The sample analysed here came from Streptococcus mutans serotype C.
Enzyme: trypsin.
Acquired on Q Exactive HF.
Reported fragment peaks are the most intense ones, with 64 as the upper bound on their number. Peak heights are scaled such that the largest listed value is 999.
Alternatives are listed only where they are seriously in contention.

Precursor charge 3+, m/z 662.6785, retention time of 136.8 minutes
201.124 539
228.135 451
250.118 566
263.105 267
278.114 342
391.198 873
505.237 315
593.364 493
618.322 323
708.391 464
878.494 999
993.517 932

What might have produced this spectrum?
NYLNLFDIDGLDYGLIK
Probability correct: 99%

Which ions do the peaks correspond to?
* 593.36 = y5
* 708.39 = y6
* 878.49 = y8
* 278.11 = b2
* 391.20 = b3
* 505.24 = b4
* 618.32 = b5
* 993.52 = b8
* 250.12 = a2
* 228.14 = internal LN

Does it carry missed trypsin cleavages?
None present.

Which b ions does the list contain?
b2, b3, b4, b5 and b8.

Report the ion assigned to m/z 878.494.
Ion: y8. m/z: 878.494. Corresponds to the last 8 residues (GLDYGLIK), charge 1+.

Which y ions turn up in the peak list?
y5, y6 and y8.